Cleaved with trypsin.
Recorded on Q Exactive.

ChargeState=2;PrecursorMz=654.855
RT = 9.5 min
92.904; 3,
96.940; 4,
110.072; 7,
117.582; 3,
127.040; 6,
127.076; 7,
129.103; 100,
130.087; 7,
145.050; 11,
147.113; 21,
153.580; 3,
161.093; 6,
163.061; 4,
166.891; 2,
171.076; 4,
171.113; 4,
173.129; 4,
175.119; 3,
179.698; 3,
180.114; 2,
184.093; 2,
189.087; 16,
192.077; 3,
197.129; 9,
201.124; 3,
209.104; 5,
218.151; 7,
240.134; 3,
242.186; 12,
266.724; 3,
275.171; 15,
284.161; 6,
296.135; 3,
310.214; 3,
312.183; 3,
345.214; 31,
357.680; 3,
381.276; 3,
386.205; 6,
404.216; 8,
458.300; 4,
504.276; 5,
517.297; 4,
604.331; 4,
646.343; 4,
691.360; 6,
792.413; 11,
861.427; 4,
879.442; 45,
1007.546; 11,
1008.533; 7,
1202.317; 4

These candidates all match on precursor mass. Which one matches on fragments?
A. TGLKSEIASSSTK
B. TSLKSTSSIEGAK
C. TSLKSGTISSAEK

Option: B; peptide: TSLKSTSSIEGAK. Matched b and y ions stand at 2 for A, 12 for B and 8 for C.

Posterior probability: 99%
Peak annotations: 129.103 (y1-H2O), 130.087 (y1-NH3), 147.113 (y1), 161.093 (a2), 171.076 (b2-H2O), 189.087 (b2), 201.124 (y2-NH3), 218.151 (y2), 242.186 (internal LK), 275.171 (y3), 284.161 (b3-H2O), 386.205 (y4-H2O), 404.216 (y4), 504.276 (y10^2), 517.297 (b5), 604.331 (y6), 646.343 (prec-NH3^2), 691.360 (y7), 792.413 (b8), 861.427 (y9-H2O), 879.442 (y9), 1007.546 (y10)